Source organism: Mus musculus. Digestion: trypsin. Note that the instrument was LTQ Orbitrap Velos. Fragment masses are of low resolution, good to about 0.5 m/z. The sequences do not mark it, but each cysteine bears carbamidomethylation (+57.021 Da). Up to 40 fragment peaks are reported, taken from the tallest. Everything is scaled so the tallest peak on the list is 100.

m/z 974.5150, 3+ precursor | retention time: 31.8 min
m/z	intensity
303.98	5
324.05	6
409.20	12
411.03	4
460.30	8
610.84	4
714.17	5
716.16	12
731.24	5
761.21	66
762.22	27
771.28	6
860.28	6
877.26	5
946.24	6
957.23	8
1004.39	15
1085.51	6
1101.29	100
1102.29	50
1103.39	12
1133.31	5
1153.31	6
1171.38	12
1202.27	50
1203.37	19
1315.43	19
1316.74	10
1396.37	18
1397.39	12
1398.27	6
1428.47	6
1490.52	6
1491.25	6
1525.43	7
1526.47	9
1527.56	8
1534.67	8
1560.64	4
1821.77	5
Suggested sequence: DGMQKRPGTLSPQPLLTPQDPAALSFR (90%)
Error: +0.1 ppm | Cleavages seen: 10 of 26 | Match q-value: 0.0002 | Stretches of unproven order: D1-R6, P7-S11, P12-Q13, Q19-D20, P21-L24, S25-R27
Peak labels:
  409.20 y3
  716.16 b6
  761.21 y7
  762.22 y7 M+1
  860.28 b16^2
  1004.39 y9
  1101.29 y10
  1102.29 y10 M+1
  1153.31 b11-H2O
  1171.38 b11
  1202.27 y11
  1203.37 y11 M+1
  1315.43 y12
  1396.37 b13
  1397.39 b13 M+1
  1428.47 y13
  1525.43 y14
  1526.47 y14 M+1